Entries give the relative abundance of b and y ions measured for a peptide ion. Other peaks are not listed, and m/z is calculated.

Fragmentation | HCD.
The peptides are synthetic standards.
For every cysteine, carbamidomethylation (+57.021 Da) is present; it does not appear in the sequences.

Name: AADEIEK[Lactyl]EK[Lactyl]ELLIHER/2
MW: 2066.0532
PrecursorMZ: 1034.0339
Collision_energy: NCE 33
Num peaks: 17
143.081 8 b2
175.119 43 y1
258.108 45 b3
304.162 20 y2
387.151 62 b4
441.220 92 y3
500.235 12 b5
554.305 43 y4
667.389 46 y5
780.473 28 y6
829.394 11 b7
909.515 43 y7
958.436 10 b8
1109.631 69 y8
1238.674 100 y9
1438.790 65 y10
1567.833 82 y11

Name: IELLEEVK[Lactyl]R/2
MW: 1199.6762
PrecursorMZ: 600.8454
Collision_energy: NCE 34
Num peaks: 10
175.119 34 y1
243.134 100 b2
356.218 28 b3
375.235 7 y2
474.303 15 y3
603.346 33 y4
732.389 98 y5
845.473 74 y6
958.557 93 y7
1087.599 28 y8

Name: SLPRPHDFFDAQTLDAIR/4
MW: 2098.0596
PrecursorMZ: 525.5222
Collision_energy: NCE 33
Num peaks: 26
175.119 20 y1
201.123 19 b2
288.203 8 y2
294.179 2 y5++
298.176 2 b3
359.240 34 y3
402.212 9 b7++
454.277 7 b4
474.267 100 y4
475.746 13 b8++
549.271 6 y14+++
549.280 6 b9++
587.351 31 y5
606.793 59 b10++
642.312 26 b11++
642.323 26 b17+++
688.389 38 b6
688.399 38 y6
706.341 10 b12++
706.346 10 y12++
756.865 2 b13++
803.416 11 b7
950.484 6 b8
1097.553 4 b9
1212.580 8 b10
1283.617 5 b11

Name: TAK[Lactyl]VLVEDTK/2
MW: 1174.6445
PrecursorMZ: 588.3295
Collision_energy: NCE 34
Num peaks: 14
147.113 26 y1
173.092 21 b2
248.160 45 y2
363.187 21 y3
373.208 72 b3
472.277 10 b4
492.230 35 y4
502.287 5 y8++
585.361 3 b5
591.298 40 y5
704.383 100 y6
803.451 89 y7
1003.567 37 y8
1074.604 3 y9

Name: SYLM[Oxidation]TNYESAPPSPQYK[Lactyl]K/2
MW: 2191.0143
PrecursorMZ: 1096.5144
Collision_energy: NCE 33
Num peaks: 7
251.103 20 b2
347.229 21 y2
364.187 22 b3
510.292 8 y3
735.404 30 y5
1016.541 100 y8
1303.653 9 y11

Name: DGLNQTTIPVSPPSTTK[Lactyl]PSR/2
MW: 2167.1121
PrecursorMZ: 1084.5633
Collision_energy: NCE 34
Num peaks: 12
175.119 7 y1
286.140 4 b3
359.204 5 y3
400.183 4 b4
528.241 4 b5
559.320 3 y4
945.500 2 y8
1042.553 23 y9
1129.585 11 y10
1325.706 100 y12
1438.790 6 y13
1539.838 6 y14

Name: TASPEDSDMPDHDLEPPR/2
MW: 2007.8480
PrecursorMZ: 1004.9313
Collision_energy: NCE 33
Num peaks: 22
173.092 13 b2
175.119 15 y1
272.172 5 y2
369.224 100 y3
498.267 12 y4
538.262 4 y9++
603.782 5 y10++
611.351 19 y5
704.812 10 y12++
726.378 12 y6
762.325 7 y13++
863.437 41 y7
875.373 33 y15++
918.889 8 y16++
978.464 6 y8
1075.517 73 y9
1206.557 21 y10
1321.584 9 y11
1408.616 7 y12
1523.643 11 y13
1640.638 8 b15
1749.738 4 y15